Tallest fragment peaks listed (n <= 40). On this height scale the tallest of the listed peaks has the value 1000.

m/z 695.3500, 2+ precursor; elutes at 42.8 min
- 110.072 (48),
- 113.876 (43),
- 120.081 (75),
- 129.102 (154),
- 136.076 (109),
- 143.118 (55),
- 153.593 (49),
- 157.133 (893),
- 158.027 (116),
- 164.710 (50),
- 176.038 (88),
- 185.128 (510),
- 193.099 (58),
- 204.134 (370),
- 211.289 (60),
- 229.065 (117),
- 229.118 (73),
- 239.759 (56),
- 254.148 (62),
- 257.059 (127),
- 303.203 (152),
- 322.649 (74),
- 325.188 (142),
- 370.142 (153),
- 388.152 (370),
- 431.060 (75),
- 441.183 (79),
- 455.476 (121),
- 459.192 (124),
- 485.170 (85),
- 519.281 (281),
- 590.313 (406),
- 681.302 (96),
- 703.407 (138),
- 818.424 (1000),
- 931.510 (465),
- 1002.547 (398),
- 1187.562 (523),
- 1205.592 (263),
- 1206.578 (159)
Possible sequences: {"[+43.0058]-AIC[+57.0215]ALDLASEVGK": "90%"}
Modifications: carbamylation on the N-terminus and carbamidomethylation on C3
Mass error: -8.3 ppm
Share of listed intensity explained: 39%
From protein: WD repeat-containing protein 54 (WDR54, Q9H977)
Taxon: Homo sapiens
Stretches of unproven order: A1-C3, D6-L7, S9-E10, G12-K13
Interpreted peaks: y1-H2O = 129.102 | y2 = 204.134 | y3 = 303.203 | y5 = 519.281 | y6 = 590.313 | y8 = 818.424 | y9 = 931.510 | y10 = 1002.547

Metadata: Biological source: Homo sapiens. The proteins had been digested by trypsin. How were the ions fragmented? By HCD.